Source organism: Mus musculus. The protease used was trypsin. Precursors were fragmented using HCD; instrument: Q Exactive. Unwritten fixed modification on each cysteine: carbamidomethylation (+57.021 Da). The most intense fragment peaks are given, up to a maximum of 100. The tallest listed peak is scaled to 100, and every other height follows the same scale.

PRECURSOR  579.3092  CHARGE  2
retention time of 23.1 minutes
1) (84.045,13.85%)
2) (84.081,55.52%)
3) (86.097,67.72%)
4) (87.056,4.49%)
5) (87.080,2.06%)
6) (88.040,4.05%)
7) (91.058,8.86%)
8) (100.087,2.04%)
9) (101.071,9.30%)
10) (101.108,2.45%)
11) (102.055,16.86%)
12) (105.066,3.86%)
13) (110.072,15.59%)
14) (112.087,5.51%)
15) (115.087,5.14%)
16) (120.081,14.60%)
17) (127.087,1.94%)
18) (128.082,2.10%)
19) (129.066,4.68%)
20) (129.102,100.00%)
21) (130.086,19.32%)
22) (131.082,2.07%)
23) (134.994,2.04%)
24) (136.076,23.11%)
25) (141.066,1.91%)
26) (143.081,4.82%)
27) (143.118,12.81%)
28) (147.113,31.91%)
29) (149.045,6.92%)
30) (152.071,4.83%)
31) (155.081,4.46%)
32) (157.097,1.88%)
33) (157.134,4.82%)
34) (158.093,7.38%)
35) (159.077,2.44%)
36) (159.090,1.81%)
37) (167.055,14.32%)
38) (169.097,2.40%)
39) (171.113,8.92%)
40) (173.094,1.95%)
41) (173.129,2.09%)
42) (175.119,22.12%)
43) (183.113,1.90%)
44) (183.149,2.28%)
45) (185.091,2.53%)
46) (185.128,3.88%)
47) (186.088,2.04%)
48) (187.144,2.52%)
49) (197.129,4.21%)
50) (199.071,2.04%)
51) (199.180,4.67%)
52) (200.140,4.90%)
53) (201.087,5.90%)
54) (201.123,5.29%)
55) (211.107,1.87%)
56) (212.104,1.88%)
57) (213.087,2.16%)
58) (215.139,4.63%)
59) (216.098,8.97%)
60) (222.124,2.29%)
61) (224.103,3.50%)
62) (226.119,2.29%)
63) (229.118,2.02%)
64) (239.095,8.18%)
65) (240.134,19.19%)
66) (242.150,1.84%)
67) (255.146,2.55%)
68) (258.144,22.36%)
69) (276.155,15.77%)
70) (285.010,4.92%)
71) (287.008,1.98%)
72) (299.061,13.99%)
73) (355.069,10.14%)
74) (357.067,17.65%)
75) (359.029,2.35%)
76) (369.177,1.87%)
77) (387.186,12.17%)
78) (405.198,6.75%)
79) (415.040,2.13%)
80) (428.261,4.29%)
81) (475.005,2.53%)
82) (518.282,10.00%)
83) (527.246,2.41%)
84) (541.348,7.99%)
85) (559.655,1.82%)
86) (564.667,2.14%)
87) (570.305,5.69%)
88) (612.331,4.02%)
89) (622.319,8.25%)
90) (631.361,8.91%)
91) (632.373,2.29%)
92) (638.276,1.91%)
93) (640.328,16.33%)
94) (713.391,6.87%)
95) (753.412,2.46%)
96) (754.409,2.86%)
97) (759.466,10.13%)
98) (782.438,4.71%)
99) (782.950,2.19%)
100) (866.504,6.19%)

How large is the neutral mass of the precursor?
1156.604 Da, found by subtracting 1.00728 from the m/z and multiplying the difference by 2.

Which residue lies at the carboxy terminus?
K, that is, lysine.

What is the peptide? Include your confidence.
(pyro)-QSAEKLIEEK
Reliability: 0.99
Runners-up: none

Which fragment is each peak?
y1-H2O+ at 129.102; imm L/I at 86.097; imm K-NH3 at 84.081; y1+ at 147.113; y2-H2O+ at 258.144; y1-NH3+ at 130.086; imm E at 102.055; b6+ at 640.328; y2+ at 276.155; a1+ at 84.045; y3-H2O+ at 387.186; y6+ at 759.466; y4+ at 518.282; imm Q at 101.071; y5+ at 631.361; b6-H2O+ at 622.319; y3+ at 405.198; precursor-H2O++ at 570.305; a6+ at 612.331; b7+ at 753.412; imm K at 101.108; b5+ at 527.246; b2+ at 199.071

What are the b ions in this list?
b2, b5, b6 and b7.

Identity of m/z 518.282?
Identity of m/z 518.282: y4+ - the last 4 residues (IEEK), charge 1+.